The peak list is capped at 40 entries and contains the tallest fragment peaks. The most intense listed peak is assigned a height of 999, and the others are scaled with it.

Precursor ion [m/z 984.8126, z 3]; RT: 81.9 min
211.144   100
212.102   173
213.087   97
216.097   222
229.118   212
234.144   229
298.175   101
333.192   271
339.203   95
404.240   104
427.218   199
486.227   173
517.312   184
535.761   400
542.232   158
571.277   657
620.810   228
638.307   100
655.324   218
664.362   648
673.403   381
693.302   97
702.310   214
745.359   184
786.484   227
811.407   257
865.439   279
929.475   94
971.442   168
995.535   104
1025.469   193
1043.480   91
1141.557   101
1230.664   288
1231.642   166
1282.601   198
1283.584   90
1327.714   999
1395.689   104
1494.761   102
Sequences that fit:
* SPLEGTAADGGSYNTGFPGGSGWIGVLAWK (90%)
PTMs: none | Elemental formula: C134H194N34O42 | Calculated mass: 2951.4090 Da | Cleavages seen: 8 of 29 | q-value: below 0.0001
Marked peaks: 211.144 int(PL), 212.102 int(PGG), 216.097 int(NT), 298.175 b3, 333.192 y2, 427.218 b4, 517.312 y4, 542.232 int(PGGSGW), 638.307 b7-H2O, 664.362 y13 2+, 673.403 y6, 786.484 y7, 865.439 y17-NH3 2+, 1230.664 y12, 1327.714 y13

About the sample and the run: The specimen is from Phaeodactylum tricornutum. Sample conditions: material: cells. Digestion of the proteins employed trypsin. What were the spectra measured on? Q Exactive Plus.